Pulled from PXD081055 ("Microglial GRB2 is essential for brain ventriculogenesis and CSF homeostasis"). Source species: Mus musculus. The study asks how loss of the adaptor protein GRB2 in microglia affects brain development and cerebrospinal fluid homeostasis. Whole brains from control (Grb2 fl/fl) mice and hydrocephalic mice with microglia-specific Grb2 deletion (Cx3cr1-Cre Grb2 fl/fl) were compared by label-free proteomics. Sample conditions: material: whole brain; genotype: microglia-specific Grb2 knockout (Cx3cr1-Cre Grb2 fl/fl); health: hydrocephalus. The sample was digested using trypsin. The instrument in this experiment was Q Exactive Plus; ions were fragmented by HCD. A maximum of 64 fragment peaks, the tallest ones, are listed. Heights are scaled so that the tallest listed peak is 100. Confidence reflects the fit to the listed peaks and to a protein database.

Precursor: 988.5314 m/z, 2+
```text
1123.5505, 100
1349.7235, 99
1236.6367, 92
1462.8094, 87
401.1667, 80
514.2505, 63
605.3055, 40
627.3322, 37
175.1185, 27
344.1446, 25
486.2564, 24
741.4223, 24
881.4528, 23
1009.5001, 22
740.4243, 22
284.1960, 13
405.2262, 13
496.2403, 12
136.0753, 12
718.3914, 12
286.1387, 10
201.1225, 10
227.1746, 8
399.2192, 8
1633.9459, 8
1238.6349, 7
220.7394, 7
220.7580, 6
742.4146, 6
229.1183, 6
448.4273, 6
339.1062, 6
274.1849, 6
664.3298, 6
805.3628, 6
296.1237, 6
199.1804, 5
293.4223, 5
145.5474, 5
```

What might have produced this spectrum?
  DDIGIILINQYIAEMVR [high, 99%]

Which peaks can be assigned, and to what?
1123.5505: y9; 1349.7235: y11; 1236.6367: y10; 1462.8094: y12; 401.1667: b4; 514.2505: b5; 605.3055: y5; 627.3322: b6; 175.1185: y1; 344.1446: b3; 486.2564: a5; 881.4528: y7; 1009.5001: y8; 740.4243: b7; 284.1960: int(IGI); 405.2262: y3; 496.2403: b5-18; 136.0753: imm(Y); 718.3914: y6; 286.1387: int(DIG); 201.1225: int(DI-28); 227.1746: int(II); 229.1183: int(DI); 274.1849: y2; 199.1804: int(II-28)